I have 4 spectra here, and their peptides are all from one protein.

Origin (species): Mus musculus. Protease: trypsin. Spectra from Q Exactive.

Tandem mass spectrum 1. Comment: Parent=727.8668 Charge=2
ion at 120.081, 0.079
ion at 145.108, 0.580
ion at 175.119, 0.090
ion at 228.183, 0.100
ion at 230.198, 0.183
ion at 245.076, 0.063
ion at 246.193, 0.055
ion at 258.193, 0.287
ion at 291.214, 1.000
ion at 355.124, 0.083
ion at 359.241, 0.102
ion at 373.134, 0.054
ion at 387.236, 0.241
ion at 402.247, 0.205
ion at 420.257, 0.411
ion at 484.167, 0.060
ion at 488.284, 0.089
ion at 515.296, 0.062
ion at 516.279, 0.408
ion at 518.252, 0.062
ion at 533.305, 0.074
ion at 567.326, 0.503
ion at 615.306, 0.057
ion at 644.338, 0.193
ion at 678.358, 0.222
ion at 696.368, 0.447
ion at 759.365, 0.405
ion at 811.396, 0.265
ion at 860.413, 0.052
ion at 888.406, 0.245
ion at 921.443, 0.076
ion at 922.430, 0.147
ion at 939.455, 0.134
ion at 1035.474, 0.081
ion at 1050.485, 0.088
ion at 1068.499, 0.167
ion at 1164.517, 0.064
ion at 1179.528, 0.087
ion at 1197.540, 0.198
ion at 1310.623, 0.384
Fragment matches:
mz,ion
291.214,y(1)
145.108,intact tag
567.326,y(3)
696.368,y(4)
420.257,y(2)
516.279,b(3)
759.365,b(5)
258.193,b(1)
811.396,y(5)
888.406,b(6)
387.236,b(2)
678.358,y(4)-H2O
402.247,y(2)-H2O
1197.540,y(8)
644.338,b(4)
230.198,a(1)
1068.499,y(7)
922.430,y(6)-NH3
939.455,y(6)
359.241,a(2)
488.284,a(3)
1050.485,y(7)-H2O
1179.528,y(8)-H2O
355.124,int. EQD-H2O
1035.474,b(7)
120.081,immonium F
921.443,y(6)-H2O
1164.517,b(8)
245.076,int. DE
373.134,int. EQD
860.413,a(6)
Proposed sequence: [iTRAQ4plex]-LEEQDEFEK[iTRAQ4plex]
P(correct): 99%

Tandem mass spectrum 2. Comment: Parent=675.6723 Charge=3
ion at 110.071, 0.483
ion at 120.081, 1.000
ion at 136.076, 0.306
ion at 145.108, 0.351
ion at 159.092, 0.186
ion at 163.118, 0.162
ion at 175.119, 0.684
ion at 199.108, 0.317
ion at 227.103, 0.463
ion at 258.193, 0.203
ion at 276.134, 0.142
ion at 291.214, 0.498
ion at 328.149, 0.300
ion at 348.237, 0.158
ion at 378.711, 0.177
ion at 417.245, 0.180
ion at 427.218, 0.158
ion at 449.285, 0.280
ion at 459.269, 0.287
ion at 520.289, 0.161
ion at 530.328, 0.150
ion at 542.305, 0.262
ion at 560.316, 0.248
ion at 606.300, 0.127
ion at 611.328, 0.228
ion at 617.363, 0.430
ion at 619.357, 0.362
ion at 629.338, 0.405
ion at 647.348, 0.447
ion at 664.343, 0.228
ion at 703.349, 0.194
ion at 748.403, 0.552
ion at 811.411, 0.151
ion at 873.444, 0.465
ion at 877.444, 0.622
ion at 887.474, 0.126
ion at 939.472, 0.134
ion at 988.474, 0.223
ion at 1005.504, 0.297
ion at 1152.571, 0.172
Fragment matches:
mz,ion
120.081,immonium F
175.119,y(1)
877.444,y(7)
748.403,y(6)
873.444,b(7)
227.103,int. PE
647.348,b(5)
617.363,y(5)
629.338,b(5)-H2O
619.357,a(5)
145.108,intact tag
199.108,int. PE-CO
1005.504,y(8)
459.269,b(3)
542.305,b(4)-H2O
560.316,b(4)
988.474,y(8)-NH3
258.193,b(1)
417.245,y(3)
1152.571,y(9)
530.328,y(4)
276.134,int. FQ
Proposed sequence: [iTRAQ4plex]-LSNTSPEFQEMSLLER
P(correct): 99%

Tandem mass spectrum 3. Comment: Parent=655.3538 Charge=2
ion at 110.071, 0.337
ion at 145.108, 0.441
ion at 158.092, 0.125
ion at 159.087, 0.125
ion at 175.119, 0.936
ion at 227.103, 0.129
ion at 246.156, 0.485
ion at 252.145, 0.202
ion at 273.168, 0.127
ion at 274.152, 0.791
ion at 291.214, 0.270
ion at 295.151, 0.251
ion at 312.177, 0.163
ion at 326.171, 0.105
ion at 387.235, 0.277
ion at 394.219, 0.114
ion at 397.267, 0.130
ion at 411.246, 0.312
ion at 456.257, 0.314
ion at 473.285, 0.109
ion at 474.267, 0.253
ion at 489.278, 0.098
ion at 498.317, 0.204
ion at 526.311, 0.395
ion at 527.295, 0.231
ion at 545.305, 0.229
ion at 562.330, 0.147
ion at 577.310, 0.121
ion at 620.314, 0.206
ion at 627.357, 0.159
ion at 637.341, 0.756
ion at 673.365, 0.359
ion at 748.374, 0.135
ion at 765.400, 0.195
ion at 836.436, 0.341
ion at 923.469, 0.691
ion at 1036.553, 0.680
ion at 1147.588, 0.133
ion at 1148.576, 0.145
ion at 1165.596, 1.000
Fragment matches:
mz,ion
175.119,y(1)
274.152,b(1)
637.341,y(5)
923.469,y(8)
1036.553,y(9)
246.156,a(1)
145.108,intact tag
673.365,b(5)
836.436,y(7)
110.071,immonium H
456.257,b(3)-H2O
411.246,y(3)
387.235,b(2)
474.267,b(3)
295.151,y(2)-NH3
527.295,b(4)-H2O
545.305,b(4)
620.314,y(5)-NH3
765.400,y(6)
312.177,y(2)
748.374,y(6)-NH3
227.103,int. PE
158.092,y(1)-NH3
394.219,y(3)-NH3
326.171,int. PEV
Proposed sequence: [iTRAQ4plex]-ELSAQPEVHR
P(correct): 99%

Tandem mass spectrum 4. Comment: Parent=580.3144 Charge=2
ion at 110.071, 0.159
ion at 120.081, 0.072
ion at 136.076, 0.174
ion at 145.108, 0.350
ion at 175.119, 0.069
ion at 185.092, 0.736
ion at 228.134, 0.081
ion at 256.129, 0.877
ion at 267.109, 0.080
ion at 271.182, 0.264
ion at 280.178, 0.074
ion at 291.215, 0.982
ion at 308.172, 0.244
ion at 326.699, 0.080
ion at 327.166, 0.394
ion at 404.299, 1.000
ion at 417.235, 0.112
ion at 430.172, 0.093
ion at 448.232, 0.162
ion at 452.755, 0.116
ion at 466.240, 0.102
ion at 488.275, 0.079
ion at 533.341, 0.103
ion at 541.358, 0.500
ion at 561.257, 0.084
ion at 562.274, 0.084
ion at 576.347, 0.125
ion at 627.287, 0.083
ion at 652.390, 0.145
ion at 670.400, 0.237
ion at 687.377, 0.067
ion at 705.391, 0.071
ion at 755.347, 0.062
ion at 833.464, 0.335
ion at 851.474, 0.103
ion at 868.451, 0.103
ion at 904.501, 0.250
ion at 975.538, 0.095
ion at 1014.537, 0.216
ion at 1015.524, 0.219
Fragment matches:
mz,ion
404.299,y(2)
291.215,y(1)
256.129,b(3)
185.092,b(2)
541.358,y(3)
327.166,b(4)
145.108,intact tag
833.464,y(5)
904.501,y(6)
670.400,y(4)
136.076,immonium Y
110.071,immonium H
652.390,y(4)-H2O
452.755,y(6) 2+
417.235,y(5) 2+
975.538,y(7)
430.172,int. YEH
228.134,a(3)
326.699,y(4)-H2O 2+
267.109,int. EH
488.275,y(7) 2+
Proposed sequence: [Acetyl]-AAAAYEHLK[iTRAQ4plex]
P(correct): 99%

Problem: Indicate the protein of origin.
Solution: Phosphatidylinositol-3-phosphatase SAC1 (Sacm1l, Q9EP69).

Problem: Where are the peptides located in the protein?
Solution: AAAAYEHLK (2-10), LSNTSPEFQEMSLLER (146-161), ELSAQPEVHR (175-184), LEEQDEFEK (424-432).

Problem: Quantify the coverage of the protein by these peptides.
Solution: In residues: 44 of 587, or 7%.